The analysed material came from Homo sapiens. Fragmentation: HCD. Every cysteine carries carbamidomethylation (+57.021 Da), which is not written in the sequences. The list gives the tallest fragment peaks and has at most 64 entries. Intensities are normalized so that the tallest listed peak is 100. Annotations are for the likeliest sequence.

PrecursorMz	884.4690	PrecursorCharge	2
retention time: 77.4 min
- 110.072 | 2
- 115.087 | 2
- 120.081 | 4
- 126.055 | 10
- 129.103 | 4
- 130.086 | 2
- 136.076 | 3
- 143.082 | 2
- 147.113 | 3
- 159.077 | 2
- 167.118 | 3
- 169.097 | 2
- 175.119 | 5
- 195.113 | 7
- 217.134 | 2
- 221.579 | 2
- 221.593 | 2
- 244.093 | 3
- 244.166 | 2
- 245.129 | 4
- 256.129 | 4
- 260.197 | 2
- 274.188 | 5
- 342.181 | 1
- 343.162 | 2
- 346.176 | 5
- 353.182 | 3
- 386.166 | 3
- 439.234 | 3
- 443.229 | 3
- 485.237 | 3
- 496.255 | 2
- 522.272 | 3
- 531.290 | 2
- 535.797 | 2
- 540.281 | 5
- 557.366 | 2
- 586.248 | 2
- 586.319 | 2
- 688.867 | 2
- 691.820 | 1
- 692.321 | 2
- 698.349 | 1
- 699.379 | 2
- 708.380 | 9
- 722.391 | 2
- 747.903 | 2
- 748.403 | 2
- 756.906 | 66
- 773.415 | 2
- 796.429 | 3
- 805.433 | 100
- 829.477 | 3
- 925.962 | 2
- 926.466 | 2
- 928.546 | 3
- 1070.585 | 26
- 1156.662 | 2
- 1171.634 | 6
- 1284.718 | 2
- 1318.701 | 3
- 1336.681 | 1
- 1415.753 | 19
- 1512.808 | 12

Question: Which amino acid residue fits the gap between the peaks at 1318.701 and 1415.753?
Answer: Taking the difference yields 97.052, in agreement with proline (P), residue mass 97.053.

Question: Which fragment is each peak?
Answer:
  175.119 y1
  274.188 y2
  531.290 y4
  773.415 y6
  1070.585 y9
  535.797 y9^2
  1171.634 y10
  586.319 y10^2
  1318.701 y11
  1415.753 y12
  708.380 y12^2
  1512.808 y13
  756.906 y13^2
  805.433 y14^2
  159.077 b2
  256.129 b3
  353.182 b4
  698.349 b7
  699.379 y12-18^2
  747.903 y13-18^2
  796.429 y14-18^2
  167.118 PP-28 internal
  169.097 AP internal
  195.113 PP internal
  217.134 PF-28 internal
  245.129 PF internal
  342.181 PPF internal
  346.176 PFT internal
  439.234 PPPF internal
  443.229 PPFT internal
  540.281 PPPFT internal
  120.081 F immonium
  748.403 y13-18^2 M+1

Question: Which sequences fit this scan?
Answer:
1. SAPPPFTPSLLEQEVR [confident, 99%]

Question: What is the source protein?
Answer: Uncharacterized protein MISP3 (MISP3, Q96FF7), residues 144 to 159.

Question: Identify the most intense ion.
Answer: Identity of m/z 805.433: y14^2 - the last 14 residues (PPPFTPSLLEQEVR), charge 2+.